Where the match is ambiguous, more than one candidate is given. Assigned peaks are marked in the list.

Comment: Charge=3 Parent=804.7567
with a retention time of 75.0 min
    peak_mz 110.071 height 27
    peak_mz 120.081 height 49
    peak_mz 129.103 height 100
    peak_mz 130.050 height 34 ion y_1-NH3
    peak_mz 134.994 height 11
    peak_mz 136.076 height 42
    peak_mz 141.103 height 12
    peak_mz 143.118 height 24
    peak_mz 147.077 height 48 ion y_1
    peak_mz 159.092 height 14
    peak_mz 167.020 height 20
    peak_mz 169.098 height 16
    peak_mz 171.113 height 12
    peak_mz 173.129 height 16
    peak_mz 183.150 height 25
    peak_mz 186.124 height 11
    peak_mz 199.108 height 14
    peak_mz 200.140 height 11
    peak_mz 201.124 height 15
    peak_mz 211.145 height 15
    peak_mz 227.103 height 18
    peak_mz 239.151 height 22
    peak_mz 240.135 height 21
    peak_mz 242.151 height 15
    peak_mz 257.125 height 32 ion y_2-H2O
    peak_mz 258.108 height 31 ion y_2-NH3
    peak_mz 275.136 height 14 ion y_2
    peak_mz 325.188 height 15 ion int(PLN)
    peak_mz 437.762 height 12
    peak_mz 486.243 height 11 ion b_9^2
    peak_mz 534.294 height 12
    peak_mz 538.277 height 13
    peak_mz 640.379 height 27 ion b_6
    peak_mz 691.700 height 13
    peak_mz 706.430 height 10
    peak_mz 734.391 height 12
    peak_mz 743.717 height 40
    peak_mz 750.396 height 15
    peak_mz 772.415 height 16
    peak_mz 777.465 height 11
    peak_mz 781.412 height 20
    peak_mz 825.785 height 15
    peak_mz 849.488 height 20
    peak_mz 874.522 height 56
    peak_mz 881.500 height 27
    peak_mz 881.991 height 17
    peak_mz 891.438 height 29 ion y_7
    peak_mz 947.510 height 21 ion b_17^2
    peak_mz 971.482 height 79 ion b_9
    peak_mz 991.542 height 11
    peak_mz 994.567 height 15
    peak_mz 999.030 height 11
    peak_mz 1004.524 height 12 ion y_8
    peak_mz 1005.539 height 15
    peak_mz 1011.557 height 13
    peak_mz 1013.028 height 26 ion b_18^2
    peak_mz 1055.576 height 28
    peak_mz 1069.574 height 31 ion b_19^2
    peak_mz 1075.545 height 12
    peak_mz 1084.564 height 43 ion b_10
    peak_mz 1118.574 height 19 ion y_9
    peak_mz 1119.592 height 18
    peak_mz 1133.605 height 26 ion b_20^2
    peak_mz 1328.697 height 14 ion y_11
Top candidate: IRGVVDSEDLPLNISREMLQQ
Posterior probability: 0.99
Formula: C102H174N30O35S | Calculated monoisotopic mass: 2411.2479 Da | Precursor mass error: +0.2 ppm | Explained intensity: 35% | Cleavages seen: 10 of 20 | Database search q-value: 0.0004 | Precursor neutral mass: 2411.248 Da

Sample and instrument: Organisms in this study: Escherichia coli and Homo sapiens. The sample: strain: A549; material: cells. No enzymatic digestion preceded the measurement of these peptides. Mass spectrometer Orbitrap Exploris 480, fragmentation HCD.